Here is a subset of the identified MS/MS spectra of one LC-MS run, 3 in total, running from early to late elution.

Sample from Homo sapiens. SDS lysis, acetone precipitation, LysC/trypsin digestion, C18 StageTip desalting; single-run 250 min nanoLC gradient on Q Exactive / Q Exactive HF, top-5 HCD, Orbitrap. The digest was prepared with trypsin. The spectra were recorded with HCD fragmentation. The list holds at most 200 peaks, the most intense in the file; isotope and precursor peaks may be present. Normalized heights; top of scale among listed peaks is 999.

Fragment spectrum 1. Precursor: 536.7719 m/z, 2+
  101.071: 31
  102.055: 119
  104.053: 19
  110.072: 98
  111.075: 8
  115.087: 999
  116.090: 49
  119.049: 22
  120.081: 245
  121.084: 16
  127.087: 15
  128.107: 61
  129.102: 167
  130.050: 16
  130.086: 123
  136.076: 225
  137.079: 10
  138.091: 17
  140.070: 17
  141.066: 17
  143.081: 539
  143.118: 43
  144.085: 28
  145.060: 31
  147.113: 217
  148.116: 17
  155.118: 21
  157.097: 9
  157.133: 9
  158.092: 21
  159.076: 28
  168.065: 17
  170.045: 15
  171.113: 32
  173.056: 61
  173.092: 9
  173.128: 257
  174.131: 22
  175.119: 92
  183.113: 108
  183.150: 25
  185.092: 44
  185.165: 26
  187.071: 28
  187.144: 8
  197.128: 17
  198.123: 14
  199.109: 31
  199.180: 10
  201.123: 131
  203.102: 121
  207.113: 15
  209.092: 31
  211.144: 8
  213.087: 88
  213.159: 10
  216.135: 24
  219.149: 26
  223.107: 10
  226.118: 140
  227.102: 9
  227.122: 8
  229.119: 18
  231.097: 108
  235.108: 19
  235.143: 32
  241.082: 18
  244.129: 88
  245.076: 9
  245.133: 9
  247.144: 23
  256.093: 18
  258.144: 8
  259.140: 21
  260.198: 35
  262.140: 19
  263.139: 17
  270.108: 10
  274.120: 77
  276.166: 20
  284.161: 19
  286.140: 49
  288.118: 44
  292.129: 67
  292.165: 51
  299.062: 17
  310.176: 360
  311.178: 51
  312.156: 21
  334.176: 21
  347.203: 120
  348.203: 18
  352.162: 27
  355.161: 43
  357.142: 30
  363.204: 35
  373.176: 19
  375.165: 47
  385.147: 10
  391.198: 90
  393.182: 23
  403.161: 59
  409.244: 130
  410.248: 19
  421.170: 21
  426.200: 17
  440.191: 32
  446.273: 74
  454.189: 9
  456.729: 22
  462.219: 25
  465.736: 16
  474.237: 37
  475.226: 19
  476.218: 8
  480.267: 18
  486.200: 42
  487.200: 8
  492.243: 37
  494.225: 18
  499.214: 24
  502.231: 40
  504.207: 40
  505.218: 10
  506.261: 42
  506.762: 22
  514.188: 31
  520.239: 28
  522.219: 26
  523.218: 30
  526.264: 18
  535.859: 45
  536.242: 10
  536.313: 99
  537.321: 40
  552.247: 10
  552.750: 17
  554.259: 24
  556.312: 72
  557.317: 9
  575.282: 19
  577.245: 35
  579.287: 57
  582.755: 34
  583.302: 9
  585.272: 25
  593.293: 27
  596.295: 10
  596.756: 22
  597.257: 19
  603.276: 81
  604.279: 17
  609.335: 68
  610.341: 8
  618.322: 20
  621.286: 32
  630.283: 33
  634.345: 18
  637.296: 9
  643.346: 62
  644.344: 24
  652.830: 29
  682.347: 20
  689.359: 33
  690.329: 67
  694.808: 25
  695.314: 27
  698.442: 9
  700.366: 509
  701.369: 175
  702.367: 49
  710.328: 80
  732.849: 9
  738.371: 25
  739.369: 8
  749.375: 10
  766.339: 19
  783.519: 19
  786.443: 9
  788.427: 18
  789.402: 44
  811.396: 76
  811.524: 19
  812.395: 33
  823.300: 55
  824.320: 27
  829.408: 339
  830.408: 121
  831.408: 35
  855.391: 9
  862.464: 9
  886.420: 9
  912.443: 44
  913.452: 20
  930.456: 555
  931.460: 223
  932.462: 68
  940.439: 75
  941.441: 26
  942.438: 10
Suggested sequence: (carb)-VTEGSFVYK [near certain, 99%]
Mods: carbamylation on the N-terminus; Theoretical neutral mass: 1071.5237 Da; Mass error: +5.2 ppm; Bond coverage: 8 of 8; Precursor neutral mass: 1071.529 Da; Residues whose order the peaks leave open: none
Peak assignments: 102.055 imm. E, 115.087 a1, 116.090 a1 13C, 120.081 imm. F, 121.084 imm. F 13C, 129.102 y1-H2O, 130.086 y1-NH3, 136.076 imm. Y, 137.079 imm. Y 13C, 143.081 b1, 144.085 b1 13C, 145.060 int GS, 147.113 y1, 148.116 y1 13C, 159.076 int EG-CO, 187.071 int EG, 203.102 int TE-CO, 207.113 int SF-CO, 213.087 int TE-H2O, 216.135 a2, 219.149 int FV-CO, 226.118 b2-H2O, 227.122 b2-H2O 13C, 231.097 int TE, 235.108 int SF, 235.143 int VY-CO, 244.129 b2, 245.133 b2 13C, 247.144 int FV, 263.139 int VY, 270.108 int TEG-H2O, 274.120 int GSF-H2O, 288.118 int TEG, 292.129 int GSF, 292.165 y2-H2O, 310.176 y2, 311.178 y2 13C, 334.176 int SFV, 355.161 b3-H2O, 373.176 b3, 391.198 int GSFV, 409.244 y3, 410.248 y3 13C, 421.170 int EGSF, 456.729 y8-H2O++, 465.736 y8++, 499.214 b5-H2O, 556.312 y4, 557.317 y4 13C, 643.346 y5, 644.344 y5 13C, 700.366 y6, 701.369 y6 13C, 702.367 y6 13C2, 811.396 y7-H2O, 812.395 y7-H2O 13C, 829.408 y7, 830.408 y7 13C, 831.408 y7 13C2, 912.443 y8-H2O, 913.452 y8-H2O 13C, 930.456 y8, 931.460 y8 13C, 932.462 y8 13C2

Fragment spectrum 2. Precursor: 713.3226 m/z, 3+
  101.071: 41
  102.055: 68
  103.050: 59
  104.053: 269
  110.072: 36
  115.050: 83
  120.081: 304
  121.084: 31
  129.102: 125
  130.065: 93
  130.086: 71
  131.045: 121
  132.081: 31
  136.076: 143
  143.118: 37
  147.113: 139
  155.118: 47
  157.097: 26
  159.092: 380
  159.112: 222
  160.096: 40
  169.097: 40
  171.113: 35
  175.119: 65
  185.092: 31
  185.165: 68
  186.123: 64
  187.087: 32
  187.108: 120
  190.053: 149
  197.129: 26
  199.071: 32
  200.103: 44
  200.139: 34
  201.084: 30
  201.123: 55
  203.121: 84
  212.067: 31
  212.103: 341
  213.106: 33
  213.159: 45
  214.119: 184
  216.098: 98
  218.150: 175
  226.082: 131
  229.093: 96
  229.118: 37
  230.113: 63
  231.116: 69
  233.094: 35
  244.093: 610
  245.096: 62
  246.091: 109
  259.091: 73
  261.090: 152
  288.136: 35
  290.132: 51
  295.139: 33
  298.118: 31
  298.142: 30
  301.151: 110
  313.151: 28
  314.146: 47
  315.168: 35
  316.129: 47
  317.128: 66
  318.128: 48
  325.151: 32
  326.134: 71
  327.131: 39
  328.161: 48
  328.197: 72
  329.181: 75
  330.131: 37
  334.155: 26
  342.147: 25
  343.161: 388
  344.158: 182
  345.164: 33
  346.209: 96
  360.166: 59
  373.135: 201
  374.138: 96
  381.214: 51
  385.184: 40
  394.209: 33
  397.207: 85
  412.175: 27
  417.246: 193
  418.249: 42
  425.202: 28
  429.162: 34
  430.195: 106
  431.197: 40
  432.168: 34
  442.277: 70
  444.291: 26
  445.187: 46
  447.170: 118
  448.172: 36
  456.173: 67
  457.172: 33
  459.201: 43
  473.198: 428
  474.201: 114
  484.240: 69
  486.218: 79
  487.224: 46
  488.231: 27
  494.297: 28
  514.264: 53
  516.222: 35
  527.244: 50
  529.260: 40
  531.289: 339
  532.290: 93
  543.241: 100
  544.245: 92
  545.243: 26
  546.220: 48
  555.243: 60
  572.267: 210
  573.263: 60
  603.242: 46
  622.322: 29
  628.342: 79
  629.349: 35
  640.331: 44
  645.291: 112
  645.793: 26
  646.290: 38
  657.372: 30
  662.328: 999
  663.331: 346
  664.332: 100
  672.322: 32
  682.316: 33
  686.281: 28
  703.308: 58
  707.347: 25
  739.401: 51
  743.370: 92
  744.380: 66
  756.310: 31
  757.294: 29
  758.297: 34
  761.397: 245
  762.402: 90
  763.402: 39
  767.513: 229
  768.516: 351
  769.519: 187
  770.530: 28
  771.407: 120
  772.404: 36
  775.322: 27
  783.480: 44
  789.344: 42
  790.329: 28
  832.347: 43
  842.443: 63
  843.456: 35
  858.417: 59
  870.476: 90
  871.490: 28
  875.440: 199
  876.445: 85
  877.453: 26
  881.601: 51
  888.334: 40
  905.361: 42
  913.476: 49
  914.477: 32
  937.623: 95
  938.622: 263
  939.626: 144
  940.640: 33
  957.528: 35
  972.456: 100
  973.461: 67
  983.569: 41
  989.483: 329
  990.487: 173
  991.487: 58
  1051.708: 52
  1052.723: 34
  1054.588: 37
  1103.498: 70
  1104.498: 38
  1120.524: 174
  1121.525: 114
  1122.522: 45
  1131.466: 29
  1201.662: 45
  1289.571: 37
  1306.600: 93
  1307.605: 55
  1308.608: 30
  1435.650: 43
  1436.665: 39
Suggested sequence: (carb)-SVNEVMEWMNNVMNAQAK [near certain, 99%]
Mods: carbamylation on the N-terminus; Theoretical neutral mass: 2136.9391 Da; Mass error: +3.2 ppm; Bond coverage: 17 of 17; Precursor neutral mass: 2136.946 Da; Residues whose order the peaks leave open: none
Peak assignments: 101.071 imm. Q, 102.055 imm. E, 103.050 a1, 104.053 imm. M, 129.102 y1-H2O, 130.086 y1-NH3, 131.045 b1, 147.113 y1, 159.092 imm. W, 160.096 imm. W 13C, 186.123 int VN-CO, 200.103 int AQ, 200.139 y2-H2O, 201.123 y2-NH3, 203.121 int VM-CO, 212.103 b2-H2O, 213.106 b2-H2O 13C, 214.119 int VN, 216.098 int NE-CO, 218.150 y2, 226.082 int NE-H2O, 229.093 int NN, 229.118 int EV, 230.113 b2, 231.116 int VM, 233.094 int ME-CO, 244.093 int NE, 245.096 int NE 13C, 246.091 int MN, 261.090 int ME, 288.136 int EW-CO, 290.132 int WM-CO, 298.118 int EW-H2O, 314.146 int NAQ, 316.129 int EW, 317.128 int MNA, 318.128 int WM, 325.151 int VNE-H2O, 327.131 b3-NH3, 328.161 int NNV, 328.197 y3-H2O, 329.181 y3-NH3, 343.161 int VNE, 344.158 b3, 345.164 b3 13C, 346.209 y3, 385.184 int NAQA, 417.246 y4, 418.249 y4 13C, 429.162 int MEW-H2O, 432.168 int WMN, 445.187 int MNAQ, 447.170 int MEW, 448.172 int MEW 13C, 456.173 b4-NH3, 457.172 b4-NH3 13C, 459.201 int MNNV, 473.198 b4, 474.201 int NEVM, 514.264 y5-NH3, 531.289 y5, 532.290 y5 13C, 555.243 b5-NH3, 572.267 b5, 662.328 y6, 663.331 y6 13C, 664.332 y6 13C2, 686.281 b6-NH3, 703.308 b6, 761.397 y7, 762.402 y7 13C, 763.402 y7 13C2, 832.347 b7, 858.417 y8-NH3, 875.440 y8, 876.445 y8 13C, 877.453 y8 13C2, 972.456 y9-NH3, 973.461 y9-NH3 13C, 989.483 y9, 990.487 y9 13C, 991.487 y9 13C2, 1103.498 y10-NH3, 1104.498 y10-NH3 13C, 1120.524 y10, 1121.525 y10 13C, 1122.522 y10 13C2, 1131.466 b9-H2O, 1289.571 y11-NH3, 1306.600 y11, 1307.605 y11 13C, 1308.608 y11 13C2, 1435.650 y12, 1436.665 y12 13C

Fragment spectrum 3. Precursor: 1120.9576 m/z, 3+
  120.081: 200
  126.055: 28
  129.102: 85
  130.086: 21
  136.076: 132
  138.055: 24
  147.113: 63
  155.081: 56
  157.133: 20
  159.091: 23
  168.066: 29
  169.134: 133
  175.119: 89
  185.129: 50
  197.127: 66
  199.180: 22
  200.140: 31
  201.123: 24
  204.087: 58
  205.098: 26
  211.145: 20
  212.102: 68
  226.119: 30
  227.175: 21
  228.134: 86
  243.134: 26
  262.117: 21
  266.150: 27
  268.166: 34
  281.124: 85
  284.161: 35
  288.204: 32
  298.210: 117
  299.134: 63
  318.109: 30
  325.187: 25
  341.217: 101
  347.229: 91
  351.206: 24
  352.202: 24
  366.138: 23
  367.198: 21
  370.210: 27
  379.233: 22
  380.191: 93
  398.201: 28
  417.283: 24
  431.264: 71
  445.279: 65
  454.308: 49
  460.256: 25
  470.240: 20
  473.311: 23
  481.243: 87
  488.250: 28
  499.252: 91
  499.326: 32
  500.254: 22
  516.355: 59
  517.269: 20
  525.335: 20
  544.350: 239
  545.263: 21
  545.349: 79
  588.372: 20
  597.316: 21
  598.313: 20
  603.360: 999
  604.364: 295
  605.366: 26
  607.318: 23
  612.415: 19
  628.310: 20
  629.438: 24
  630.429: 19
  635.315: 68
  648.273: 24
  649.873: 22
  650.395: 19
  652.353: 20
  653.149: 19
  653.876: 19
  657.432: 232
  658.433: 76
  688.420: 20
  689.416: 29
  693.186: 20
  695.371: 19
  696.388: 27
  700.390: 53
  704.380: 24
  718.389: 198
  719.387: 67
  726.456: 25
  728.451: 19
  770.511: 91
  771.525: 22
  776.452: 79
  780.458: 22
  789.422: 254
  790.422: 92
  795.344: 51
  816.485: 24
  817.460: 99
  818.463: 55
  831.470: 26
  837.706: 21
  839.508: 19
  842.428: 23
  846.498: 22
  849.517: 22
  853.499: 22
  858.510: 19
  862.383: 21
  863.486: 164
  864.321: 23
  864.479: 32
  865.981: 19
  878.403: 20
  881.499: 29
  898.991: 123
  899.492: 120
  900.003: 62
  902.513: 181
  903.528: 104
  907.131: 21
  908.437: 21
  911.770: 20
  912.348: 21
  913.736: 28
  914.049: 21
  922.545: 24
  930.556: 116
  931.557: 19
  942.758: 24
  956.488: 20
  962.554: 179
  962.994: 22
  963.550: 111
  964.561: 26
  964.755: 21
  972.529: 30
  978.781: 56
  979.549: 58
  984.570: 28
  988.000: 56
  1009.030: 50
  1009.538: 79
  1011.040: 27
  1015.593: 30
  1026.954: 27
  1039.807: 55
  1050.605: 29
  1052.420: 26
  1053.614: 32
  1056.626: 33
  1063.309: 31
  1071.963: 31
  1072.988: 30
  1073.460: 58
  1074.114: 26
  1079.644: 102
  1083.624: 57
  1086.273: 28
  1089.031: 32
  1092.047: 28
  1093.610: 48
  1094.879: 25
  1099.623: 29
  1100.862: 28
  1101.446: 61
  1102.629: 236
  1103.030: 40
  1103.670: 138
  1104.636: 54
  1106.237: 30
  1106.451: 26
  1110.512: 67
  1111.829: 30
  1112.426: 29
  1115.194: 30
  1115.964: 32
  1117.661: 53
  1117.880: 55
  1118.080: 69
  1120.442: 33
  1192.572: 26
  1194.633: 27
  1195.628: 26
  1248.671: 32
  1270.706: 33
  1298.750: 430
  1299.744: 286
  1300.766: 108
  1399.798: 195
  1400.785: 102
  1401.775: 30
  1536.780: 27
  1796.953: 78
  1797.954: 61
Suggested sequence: ALLFVILC(cam)PVGAYFPGGSVTPVSLLADPAFIR [near certain, 99%]
Mods: carbamidomethylation on C8; Theoretical neutral mass: 3359.8356 Da; Mass error: +4.6 ppm; Bond coverage: 20 of 31; Precursor neutral mass: 3359.851 Da; Residues whose order the peaks leave open: A1-L2, P9-V10, G11-Y13, P15-V19, P21-V22, P28-F30
Peak assignments: 120.081 imm. F, 136.076 imm. Y, 155.081 int PG, 157.133 a2, 169.134 int PV-CO, 175.119 y1, 185.129 b2, 197.127 int PV, 199.180 int LL-CO, 201.123 int VT, 212.102 int PGG, 227.175 int LL, 228.134 int VGA, 266.150 int PVS-H2O, 284.161 int PVS, 288.204 y2, 298.210 b3, 299.134 int PGGS, 325.187 int PVGA, 398.201 int PGGSV, 417.283 a4, 445.279 b4, 470.240 int LC(cam)PV, 473.311 int LLFV, 488.250 int PVGAY, 499.252 int PGGSVT, 500.254 int PGGSVT 13C, 516.355 a5, 544.350 b5, 545.349 b5 13C, 603.360 y5, 604.364 y5 13C, 605.366 y5 13C2, 629.438 a6, 635.315 int PVGAYF, 649.873 y12++, 657.432 b6, 658.433 b6 13C, 700.390 y13++, 718.389 y6, 719.387 y6 13C, 770.511 b7, 789.422 y7, 790.422 y7 13C, 898.991 y18++, 899.492 y18++ 13C, 902.513 y8, 930.556 b8, 931.557 b8 13C, 972.529 y19++, 1015.593 y9, 1102.629 y10, 1118.080 y22++, 1298.750 y12, 1299.744 y12 13C, 1399.798 y13